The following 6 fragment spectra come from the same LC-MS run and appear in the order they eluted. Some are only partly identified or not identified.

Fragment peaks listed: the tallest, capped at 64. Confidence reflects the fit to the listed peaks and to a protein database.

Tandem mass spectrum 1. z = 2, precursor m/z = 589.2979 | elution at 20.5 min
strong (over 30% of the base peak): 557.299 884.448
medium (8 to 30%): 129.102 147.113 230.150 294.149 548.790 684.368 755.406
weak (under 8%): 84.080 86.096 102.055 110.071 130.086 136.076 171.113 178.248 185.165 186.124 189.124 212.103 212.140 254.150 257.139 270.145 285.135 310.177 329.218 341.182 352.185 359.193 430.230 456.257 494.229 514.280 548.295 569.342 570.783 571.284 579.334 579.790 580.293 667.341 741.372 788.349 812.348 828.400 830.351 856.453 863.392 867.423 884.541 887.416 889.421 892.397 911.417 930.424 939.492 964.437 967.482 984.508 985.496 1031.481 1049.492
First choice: RVAELDAEM(ox)K (very strong, 99%)
Calculated mass: 1176.5809 Da; Explained intensity: 67%; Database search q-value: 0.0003; Observed mass: 1176.581 Da
Peaks accounted for: Imm-K-NH3 (84.080) | Imm-L/I (86.096) | Imm-E (102.055) | y1-H2O (129.102) | y1-NH3 (130.086) | y1 (147.113) | y2-CH4SO (230.150) | y2 (294.149) | y3-CH4SO (359.193) | y4-CH4SO (430.230) | b4 (456.257) | y4 (494.229) | precursor-CH4SO 2+ (557.299) | b5 (569.342) | precursor-H2O 2+ (580.293) | b6-NH3 (667.341) | b6 (684.368) | b7 (755.406) | a8 (856.453) | b8-NH3 (867.423) | b8 (884.448) | b9-CH4SO (967.482) | b9 (1031.481)

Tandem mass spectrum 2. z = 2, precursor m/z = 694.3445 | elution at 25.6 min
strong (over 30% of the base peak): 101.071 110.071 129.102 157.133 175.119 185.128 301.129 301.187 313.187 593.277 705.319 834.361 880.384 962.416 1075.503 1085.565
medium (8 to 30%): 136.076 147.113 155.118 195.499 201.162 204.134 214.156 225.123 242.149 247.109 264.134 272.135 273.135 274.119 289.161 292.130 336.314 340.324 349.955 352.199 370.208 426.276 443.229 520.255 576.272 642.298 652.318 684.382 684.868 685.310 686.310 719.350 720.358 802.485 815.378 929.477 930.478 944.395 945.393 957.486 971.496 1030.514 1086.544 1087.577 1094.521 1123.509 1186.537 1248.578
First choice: ALQIQEEGTENR (very strong, 99%)
Calculated mass: 1386.6739 Da; Explained intensity: 42%; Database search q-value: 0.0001; Observed mass: 1386.674 Da
Peaks accounted for: Imm-Q (101.071) | a2 (157.133) | y1 (175.119) | b2 (185.128) | y2-NH3 (272.135) | y2 (289.161) | b3 (313.187) | int. QIQ (370.208) | b4 (426.276) | y5 (576.272) | y10-H2O 2+ (593.277) | y6 (705.319) | y7 (834.361) | y8-NH3 (945.393) | y8 (962.416) | y9 (1075.503) | y10-NH3 (1186.537)

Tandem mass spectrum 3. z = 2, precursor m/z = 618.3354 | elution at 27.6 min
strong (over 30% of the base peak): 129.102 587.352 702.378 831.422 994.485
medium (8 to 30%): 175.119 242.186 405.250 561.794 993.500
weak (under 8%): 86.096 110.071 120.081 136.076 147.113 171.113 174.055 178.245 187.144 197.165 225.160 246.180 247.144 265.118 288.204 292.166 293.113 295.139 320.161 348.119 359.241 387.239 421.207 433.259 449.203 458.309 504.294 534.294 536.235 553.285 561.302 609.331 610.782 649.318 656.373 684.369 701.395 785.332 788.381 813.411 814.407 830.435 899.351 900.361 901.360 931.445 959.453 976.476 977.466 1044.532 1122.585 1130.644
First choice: KYEVEDILAR (moderate, 75%)
Observed mass: 1234.656 Da
Peaks accounted for: Imm-L/I (86.096) | Imm-Y (136.076) | y1 (175.119) | b2 (292.166) | y3 (359.241) | b3 (421.207) | y5 (587.352) | precursor-H2O 2+ (609.331) | b5 (649.318) | b9-NH3 (1044.532)

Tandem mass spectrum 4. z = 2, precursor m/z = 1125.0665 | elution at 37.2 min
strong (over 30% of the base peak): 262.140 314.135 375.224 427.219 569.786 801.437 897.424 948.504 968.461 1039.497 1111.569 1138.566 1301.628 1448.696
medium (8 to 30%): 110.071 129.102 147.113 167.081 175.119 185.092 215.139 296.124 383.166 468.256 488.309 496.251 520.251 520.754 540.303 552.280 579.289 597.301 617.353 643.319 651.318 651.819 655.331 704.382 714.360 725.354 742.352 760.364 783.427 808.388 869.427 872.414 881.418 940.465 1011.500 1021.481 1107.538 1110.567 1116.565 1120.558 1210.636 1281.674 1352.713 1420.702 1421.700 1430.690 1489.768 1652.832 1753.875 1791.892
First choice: ITGSHTYHAAVYFPSELLDK (very strong, 99%)
Calculated mass: 2248.1164 Da; Explained intensity: 92%; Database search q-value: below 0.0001; Observed mass: 2248.118 Da
Peaks accounted for: Imm-H (110.071) | y1-H2O (129.102) | y1 (147.113) | int. PS-H2O (167.081) | int. PS (185.092) | b2 (215.139) | y2 (262.140) | int. PSE-H2O (296.124) | int. PSE (314.135) | y3 (375.224) | int. TGSH (383.166) | int. PSEL (427.219) | a5 (468.256) | y4 (488.309) | b5 (496.251) | b10 2+ (520.251) | b10 2+ isotope (520.754) | int. PSELL (540.303) | b11 2+ (569.786) | b6-H2O (579.289) | b6 (597.301) | y5 (617.353) | b12 2+ (651.318) | b12 2+ isotope (651.819) | int. PSELLD (655.331) | y6 (704.382) | b7-H2O (742.352) | b7 (760.364) | y7-H2O (783.427) | y7 (801.437) | a8 (869.427) | b16-H2O 2+ (872.414) | b16 2+ (881.418) | b8 (897.424) | a9 (940.465) | y8 (948.504) | b9 (968.461) | a10 (1011.500) | b10-H2O (1021.481) | b10 (1039.497) | a11 (1110.567) | y9 (1111.569) | b11-H2O (1120.558) | b11 (1138.566) | y10 (1210.636) | y11 (1281.674) | b12 (1301.628) | y12 (1352.713) | a13 (1420.702) | a13 isotope (1421.700) | b13-H2O (1430.690) | b13 (1448.696) | y13 (1489.768) | y14 (1652.832) | y15 (1753.875)

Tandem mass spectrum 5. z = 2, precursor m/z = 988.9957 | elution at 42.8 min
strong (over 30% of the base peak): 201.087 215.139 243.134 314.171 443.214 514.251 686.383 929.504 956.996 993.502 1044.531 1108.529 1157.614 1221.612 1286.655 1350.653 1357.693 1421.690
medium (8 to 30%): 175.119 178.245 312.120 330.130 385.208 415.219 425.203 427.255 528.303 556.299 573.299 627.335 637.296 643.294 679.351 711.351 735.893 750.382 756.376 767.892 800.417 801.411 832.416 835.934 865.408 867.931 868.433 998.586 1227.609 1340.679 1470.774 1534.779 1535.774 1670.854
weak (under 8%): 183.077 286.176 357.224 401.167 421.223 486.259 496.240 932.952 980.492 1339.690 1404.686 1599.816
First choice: IEAEIAEIDKDLSEM(ox)VR (very strong, 99%)
Calculated mass: 1975.9772 Da; Explained intensity: 92%; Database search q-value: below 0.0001; Observed mass: 1975.977 Da
Peaks accounted for: y1 (175.119) | int. EA-H2O (183.077) | int. EA (201.087) | a2 (215.139) | b2 (243.134) | a3 (286.176) | int. EAE-H2O (312.120) | b3 (314.171) | int. EAE (330.130) | y3-CH4SO (357.224) | int. AEIA (385.208) | a4 (415.219) | y3 (421.223) | b4-H2O (425.203) | int. IAEI (427.255) | b4 (443.214) | int. EIDK (486.259) | a5 (528.303) | b5 (556.299) | y5-CH4SO (573.299) | b6 (627.335) | y5 (637.296) | y12-CH4SO 2+ (679.351) | y6-CH4SO (686.383) | y12 2+ (711.351) | y13-CH4SO 2+ (735.893) | y6 (750.382) | b7 (756.376) | y13 2+ (767.892) | y14-CH4SO 2+ (800.417) | y7-CH4SO (801.411) | y14 2+ (832.416) | y15-CH4SO 2+ (835.934) | y7 (865.408) | y15 2+ (867.931) | y15 2+ isotope (868.433) | y8-CH4SO (929.504) | precursor-CH4SO 2+ (956.996) | y8 (993.502) | y9-CH4SO (1044.531) | y9 (1108.529) | y10-CH4SO (1157.614) | y10 (1221.612) | b11 (1227.609) | y11-CH4SO (1286.655) | y11 (1350.653) | y12-CH4SO (1357.693) | y12 (1421.690) | y13-CH4SO (1470.774) | y13 (1534.779) | y13 isotope (1535.774) | y14-CH4SO (1599.816) | y15-CH4SO (1670.854)

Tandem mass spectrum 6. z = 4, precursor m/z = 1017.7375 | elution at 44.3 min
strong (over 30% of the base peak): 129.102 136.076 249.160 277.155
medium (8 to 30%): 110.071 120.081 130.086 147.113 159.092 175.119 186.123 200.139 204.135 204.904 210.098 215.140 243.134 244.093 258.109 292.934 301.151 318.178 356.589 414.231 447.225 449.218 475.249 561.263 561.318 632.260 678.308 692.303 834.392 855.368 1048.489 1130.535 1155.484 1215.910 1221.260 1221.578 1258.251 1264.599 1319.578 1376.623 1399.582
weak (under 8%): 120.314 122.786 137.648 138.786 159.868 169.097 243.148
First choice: YLENGYEITRPNGSTLLLTYNKEENNWYMNENGK (strong, 90%)
Calculated mass: 4066.9007 Da; Explained intensity: 62%; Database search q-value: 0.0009; Organism: Prevotella intermedia; Observed mass: 4066.921 Da
Peaks accounted for: y1-H2O (129.102) | y1-NH3 (130.086) | Imm-Y (136.076) | y1 (147.113) | Imm-W (159.092) | y2-H2O (186.123) | y2 (204.135) | int. IT (215.140) | int. LE (243.134) | int. NK (243.148) | int. EN (244.093) | a2 (249.160) | b2 (277.155) | y3-NH3 (301.151) | y3 (318.178) | y4 (447.225) | y5 (561.263) | y6 (692.303) | y7 (855.368) | y9 (1155.484) | y31 3+ (1221.578) | y32 3+ (1264.599)

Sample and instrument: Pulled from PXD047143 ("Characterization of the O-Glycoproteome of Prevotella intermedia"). The sample material stems from Prevotella intermedia ATCC 25611 = DSM 20706. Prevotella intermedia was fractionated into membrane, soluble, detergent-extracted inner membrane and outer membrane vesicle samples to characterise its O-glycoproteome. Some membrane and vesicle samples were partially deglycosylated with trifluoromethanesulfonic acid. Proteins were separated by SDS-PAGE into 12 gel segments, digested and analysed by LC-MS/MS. Sample details: strain: ATCC 25611. Proteolysis was carried out with trypsin. Measured on Orbitrap Fusion Lumos.